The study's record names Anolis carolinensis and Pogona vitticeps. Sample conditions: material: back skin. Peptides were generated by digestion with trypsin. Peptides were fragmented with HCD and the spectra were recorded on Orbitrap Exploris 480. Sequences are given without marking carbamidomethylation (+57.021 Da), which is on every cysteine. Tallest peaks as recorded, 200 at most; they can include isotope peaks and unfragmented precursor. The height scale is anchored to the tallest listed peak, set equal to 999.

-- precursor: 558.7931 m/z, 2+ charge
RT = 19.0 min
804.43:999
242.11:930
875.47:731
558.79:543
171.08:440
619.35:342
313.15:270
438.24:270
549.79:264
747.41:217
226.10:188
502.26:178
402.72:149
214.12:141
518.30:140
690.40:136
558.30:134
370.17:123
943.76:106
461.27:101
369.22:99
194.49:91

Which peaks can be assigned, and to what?
518.30 y5; 619.35 y6; 690.40 y7; 747.41 y8; 804.43 y9; 402.72 y9²⁺; 875.47 y10; 438.24 y10²⁺; 502.26 y12²⁺; 171.08 b2; 242.11 b3; 313.15 b4; 370.17 b5; 214.12 a3; 549.79 parent-H2O²⁺; 558.79 parent²⁺

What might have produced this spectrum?
[Acetyl]-AGAAGGATGSARK
P(correct): 0.99

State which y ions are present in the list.
y5, y6, y7, y8, y9, y10 and y12.